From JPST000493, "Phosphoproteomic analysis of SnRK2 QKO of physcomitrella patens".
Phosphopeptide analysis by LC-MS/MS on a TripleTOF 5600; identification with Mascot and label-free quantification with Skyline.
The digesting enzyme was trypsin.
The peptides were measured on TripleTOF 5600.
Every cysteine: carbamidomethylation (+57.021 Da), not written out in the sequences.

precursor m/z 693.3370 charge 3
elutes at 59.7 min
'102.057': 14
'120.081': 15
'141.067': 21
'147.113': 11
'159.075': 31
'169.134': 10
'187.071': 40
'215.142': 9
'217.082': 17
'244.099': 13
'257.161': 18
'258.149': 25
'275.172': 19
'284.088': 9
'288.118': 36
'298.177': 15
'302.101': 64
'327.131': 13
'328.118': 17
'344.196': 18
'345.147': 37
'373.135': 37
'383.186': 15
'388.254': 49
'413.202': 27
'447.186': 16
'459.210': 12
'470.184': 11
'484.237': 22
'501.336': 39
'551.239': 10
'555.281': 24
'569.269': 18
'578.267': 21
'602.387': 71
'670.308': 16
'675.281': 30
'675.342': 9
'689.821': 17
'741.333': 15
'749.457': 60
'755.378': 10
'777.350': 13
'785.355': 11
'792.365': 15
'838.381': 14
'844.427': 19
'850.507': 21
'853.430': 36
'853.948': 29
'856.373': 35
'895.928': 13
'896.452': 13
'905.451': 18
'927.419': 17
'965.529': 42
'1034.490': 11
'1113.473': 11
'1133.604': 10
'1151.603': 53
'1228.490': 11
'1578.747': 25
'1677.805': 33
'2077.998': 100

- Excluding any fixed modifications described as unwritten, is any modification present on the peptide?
  Modifications to report: none.

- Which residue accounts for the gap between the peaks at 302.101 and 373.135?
  Gap of 71.034 observed, consistent with residue mass 71.037 for alanine (A).

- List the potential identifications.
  {"GEDAPVTDAAGEDTFTIIQK": "secure, 99%"}

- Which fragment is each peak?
  2077.998 -> parent, 602.387 -> y5, 302.101 -> b3, 749.457 -> y6, 1151.603 -> y10, 388.254 -> y3, 965.529 -> y8, 187.071 -> b2, 501.336 -> y4, 373.135 -> b4, 853.430 -> y16^2, 288.118 -> TDA internal, 856.373 -> b9, 159.075 -> a2, 413.202 -> PVTD internal, 258.149 -> y2-17, 555.281 -> PVTDAA internal, 850.507 -> y7, 275.172 -> y2, 844.427 -> y16-18^2, 257.161 -> y2-18, 217.082 -> TD internal, 927.419 -> b10, 670.308 -> b7, 298.177 -> PVT internal, 120.081 -> immonium F, 102.057 -> immonium E, 1113.473 -> b12, 470.184 -> b5, 147.113 -> y1, 1228.490 -> b13, 755.378 -> y14^2, 551.239 -> b6-18, 1133.604 -> y10-18, 284.088 -> b3-18

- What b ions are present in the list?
  b2, b3, b4, b5, b7, b9, b10, b12 and b13.